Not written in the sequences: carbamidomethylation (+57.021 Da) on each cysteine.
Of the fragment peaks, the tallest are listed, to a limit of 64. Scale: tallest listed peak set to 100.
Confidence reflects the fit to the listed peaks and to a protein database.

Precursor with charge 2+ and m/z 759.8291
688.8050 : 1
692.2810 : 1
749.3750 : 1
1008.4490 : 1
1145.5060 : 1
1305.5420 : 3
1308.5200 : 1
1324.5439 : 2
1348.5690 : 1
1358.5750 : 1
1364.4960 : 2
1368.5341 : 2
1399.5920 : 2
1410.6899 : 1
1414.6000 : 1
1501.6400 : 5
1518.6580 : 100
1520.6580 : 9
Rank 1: NVCHGSDSVESAEK
Posterior probability: 90%
Calculated monoisotopic mass: 1517.6416 Da | Error: +1.3 ppm | Intensity explained: 78% | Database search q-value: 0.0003 | Protein match: Nucleoside diphosphate kinase (AM587_10009963, W2IY18) | Location: 114-127 | Taxon: Phytophthora nicotianae
Marked peaks: precursor = 1518.6580 | y12 = 1305.5420 | y10 = 1008.4490 | y11 = 1145.5060 | y7 = 749.3750

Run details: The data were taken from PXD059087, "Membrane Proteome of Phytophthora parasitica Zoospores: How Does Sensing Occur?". Material from Phytophthora nicotianae was analysed. Sample details: material: zoospore flagella membrane fraction; time: zoospore stage; medium: V8 liquid medium, then 2% water agar for 7 days, zoospores released in water; extract: membrane-enriched (Mem-PER), SDS-PAGE gel band in-gel tryptic digest. Proteins were cut into peptides with trypsin. Acquired on timsTOF Pro.